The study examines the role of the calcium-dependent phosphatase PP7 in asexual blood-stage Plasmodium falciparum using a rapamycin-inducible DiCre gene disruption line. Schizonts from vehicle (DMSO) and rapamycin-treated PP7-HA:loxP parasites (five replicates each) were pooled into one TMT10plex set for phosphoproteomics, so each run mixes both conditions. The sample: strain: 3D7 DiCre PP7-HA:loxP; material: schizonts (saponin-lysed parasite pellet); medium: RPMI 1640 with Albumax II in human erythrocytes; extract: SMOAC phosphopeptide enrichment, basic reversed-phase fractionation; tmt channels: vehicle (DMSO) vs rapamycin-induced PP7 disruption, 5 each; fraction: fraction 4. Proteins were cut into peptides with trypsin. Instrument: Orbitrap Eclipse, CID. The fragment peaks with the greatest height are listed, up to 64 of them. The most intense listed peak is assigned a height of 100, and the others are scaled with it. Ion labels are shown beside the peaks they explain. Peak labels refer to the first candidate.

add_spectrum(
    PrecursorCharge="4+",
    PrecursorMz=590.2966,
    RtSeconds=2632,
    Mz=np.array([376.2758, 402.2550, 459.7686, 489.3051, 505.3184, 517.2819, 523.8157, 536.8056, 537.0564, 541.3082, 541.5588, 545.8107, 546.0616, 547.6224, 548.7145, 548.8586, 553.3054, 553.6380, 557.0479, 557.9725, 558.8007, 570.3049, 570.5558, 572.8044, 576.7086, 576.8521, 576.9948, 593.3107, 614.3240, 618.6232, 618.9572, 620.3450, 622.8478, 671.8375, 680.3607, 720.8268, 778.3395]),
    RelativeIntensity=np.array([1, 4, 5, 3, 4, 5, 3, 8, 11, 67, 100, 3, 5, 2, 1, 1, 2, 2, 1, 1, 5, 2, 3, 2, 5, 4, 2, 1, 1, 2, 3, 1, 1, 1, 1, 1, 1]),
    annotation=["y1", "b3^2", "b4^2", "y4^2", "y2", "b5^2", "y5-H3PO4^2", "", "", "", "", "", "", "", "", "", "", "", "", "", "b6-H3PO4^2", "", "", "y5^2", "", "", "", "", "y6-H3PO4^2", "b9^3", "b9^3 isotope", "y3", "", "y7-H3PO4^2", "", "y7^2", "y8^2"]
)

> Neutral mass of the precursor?
2357.157 Da, which is the difference m/z − 1.00728 multiplied by 4.

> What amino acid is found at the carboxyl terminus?
The residue is lysine (K).

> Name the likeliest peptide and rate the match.
(tmt)-TK(tmt)DDDT(ph)S(ph)K(tmt)DEK(tmt) 99%